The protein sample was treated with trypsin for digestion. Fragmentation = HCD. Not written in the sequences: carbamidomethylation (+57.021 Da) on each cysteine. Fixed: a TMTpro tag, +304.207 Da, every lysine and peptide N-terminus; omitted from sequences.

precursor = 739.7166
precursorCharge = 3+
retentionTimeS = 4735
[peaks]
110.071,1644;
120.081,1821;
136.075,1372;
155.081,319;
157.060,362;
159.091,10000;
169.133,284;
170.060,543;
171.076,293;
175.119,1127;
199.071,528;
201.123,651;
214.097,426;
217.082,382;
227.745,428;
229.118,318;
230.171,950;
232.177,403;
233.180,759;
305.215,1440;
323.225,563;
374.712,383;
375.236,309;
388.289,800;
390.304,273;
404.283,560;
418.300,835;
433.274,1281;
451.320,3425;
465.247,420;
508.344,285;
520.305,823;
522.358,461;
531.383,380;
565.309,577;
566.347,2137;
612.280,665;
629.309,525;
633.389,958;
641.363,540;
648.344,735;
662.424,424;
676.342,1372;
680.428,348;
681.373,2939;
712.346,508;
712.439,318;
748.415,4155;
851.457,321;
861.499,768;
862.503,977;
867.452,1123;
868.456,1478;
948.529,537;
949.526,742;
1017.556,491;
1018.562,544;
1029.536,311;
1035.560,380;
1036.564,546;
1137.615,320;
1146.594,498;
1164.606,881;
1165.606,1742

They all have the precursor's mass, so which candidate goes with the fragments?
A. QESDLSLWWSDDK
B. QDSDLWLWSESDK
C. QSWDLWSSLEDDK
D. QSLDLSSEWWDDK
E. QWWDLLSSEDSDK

D = QSLDLSSEWWDDK. Ion matches (b and y): 4 for A, 3 for B, 5 for C, 12 for D and 3 for E.

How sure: confident
Peak annotations:
159.091: immonium W
199.071: internal-SE-H2O
201.123: internal-SL
217.082: internal-SE
229.118: internal-LD
305.215: whole tag
433.274: b(1)
451.320: y(1)
520.305: b(2)
566.347: y(2)
633.389: b(3)
681.373: y(3)
748.415: b(4)
861.499: b(5)
867.452: y(4)
948.529: b(6)
1017.556: b(7)-H2O
1018.562: b(7)-H2O 13C
1035.560: b(7)
1146.594: b(8)-H2O
1164.606: b(8)